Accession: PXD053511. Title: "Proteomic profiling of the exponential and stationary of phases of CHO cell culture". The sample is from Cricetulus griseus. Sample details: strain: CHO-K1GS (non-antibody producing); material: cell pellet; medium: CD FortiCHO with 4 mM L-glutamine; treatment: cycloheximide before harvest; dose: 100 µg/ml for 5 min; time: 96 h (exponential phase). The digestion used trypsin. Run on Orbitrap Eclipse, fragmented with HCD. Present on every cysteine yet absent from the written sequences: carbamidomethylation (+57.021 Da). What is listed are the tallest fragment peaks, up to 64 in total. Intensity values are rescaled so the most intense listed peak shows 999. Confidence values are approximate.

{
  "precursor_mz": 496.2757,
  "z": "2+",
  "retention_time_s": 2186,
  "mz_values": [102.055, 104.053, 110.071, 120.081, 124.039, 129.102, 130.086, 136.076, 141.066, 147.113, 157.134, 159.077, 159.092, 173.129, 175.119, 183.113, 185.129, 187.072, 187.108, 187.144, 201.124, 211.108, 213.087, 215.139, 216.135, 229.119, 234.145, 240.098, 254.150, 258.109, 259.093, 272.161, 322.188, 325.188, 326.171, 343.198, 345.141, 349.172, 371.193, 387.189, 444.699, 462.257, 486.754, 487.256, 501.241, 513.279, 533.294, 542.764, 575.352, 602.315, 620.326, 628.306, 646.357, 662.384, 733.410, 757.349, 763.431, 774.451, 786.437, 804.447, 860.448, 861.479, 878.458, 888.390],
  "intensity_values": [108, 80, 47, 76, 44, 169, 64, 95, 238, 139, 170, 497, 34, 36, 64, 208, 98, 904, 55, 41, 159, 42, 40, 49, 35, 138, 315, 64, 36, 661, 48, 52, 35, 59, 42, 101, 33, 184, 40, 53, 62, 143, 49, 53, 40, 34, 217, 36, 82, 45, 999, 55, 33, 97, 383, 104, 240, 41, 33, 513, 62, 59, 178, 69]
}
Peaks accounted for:
175.119	y1
201.124	a2
211.108	b2-18
229.119	b2
575.352	y5
662.384	y6
763.431	y7
860.448	y8-18
878.458	y8
Putative peptide: IDTSSTVLR, 0.90
Calculated mass: 990.5346 Da
Share of listed intensity explained: 12%
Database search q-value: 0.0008
Observed mass: 990.537 Da
Order not shown by the fragments: S5-L8
Probably mixed in: GEALSALDSK (2+, m/z 495.76): y1 147.113, b2 187.072, y2 234.145, b3 258.109, y3 349.172, b4 371.193, y4 462.257, y5 533.294, y6 620.326, y7 733.410, y8 804.447